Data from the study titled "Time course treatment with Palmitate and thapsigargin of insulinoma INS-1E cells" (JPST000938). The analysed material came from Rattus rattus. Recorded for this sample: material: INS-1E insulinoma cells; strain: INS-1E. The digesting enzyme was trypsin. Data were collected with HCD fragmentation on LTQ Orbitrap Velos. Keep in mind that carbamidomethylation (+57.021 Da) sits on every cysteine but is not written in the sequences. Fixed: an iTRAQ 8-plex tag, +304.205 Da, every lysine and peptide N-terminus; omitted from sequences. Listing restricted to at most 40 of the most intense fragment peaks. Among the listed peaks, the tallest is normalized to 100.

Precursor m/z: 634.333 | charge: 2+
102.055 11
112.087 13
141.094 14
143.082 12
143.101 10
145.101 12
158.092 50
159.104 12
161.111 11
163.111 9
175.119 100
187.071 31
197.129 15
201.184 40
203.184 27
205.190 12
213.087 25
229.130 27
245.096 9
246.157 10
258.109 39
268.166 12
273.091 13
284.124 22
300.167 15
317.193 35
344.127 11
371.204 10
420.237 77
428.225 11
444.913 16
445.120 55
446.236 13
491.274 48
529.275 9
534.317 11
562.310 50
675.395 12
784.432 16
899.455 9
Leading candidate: DAALM[+15.9949]EAAR [almost certain]
Molecular formula: C45[13C]7H90N15[15N]O18S
Monoisotopic mass: 1266.6545 Da
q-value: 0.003
Neutral mass: 1266.651 Da
Stretches of unproven order: none
Ions assigned:
102.055 → imm. E
112.087 → imm. R-17
143.082 → int AA
158.092 → y1-17
175.119 → y1
229.130 → y2-17
246.157 → y2
300.167 → y3-17
317.193 → y3
420.237 → b1
428.225 → y4-18
446.236 → y4
491.274 → b2
529.275 → y5-64
534.317 → a3
562.310 → b3
675.395 → b4
784.432 → y8-64